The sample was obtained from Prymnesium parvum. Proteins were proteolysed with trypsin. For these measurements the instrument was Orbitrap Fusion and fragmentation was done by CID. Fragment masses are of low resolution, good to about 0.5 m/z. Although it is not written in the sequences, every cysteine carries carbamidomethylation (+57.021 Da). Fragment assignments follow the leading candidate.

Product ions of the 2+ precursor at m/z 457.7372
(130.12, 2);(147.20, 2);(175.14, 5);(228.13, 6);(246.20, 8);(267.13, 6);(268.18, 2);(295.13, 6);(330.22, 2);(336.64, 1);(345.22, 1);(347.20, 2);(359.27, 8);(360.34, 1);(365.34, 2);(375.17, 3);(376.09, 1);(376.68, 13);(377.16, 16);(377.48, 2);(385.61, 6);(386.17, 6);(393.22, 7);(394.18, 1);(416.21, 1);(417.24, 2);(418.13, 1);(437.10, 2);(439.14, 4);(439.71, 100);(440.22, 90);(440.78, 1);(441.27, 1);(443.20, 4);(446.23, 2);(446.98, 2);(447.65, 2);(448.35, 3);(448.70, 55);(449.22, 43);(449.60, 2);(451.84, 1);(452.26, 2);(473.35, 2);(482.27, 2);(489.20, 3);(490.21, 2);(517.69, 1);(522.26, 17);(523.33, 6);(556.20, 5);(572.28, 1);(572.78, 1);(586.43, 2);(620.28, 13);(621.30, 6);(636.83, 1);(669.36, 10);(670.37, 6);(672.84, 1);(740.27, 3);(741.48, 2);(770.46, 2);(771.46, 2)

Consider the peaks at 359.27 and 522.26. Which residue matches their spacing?
The gap equals 162.99 and corresponds to tyrosine (Y), which has a residue mass of 163.06.

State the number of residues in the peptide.
8 amino acid residues.

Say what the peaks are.
* 175.14 = y1 +R
* 359.27 = y3 +IA
* 522.26 = y4 +Y
* 770.46 = y6 +TF
* 393.22 = b4
* 556.20 = b5 +Y
* 740.27 = b7 +IA
* 376.68 = y6-H2O^2+
* 375.17 = b4-H2O
* 246.20 = y2 or b3
* 669.36 = y5 or b6
* 448.70 = precursor-H2O^2+
* 360.34 = y3 13C
* 394.18 = b4 13C
* 523.33 = y4 13C

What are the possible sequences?
#1 GSTFYIAR [99%]

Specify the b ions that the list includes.
b4, b5 and b7.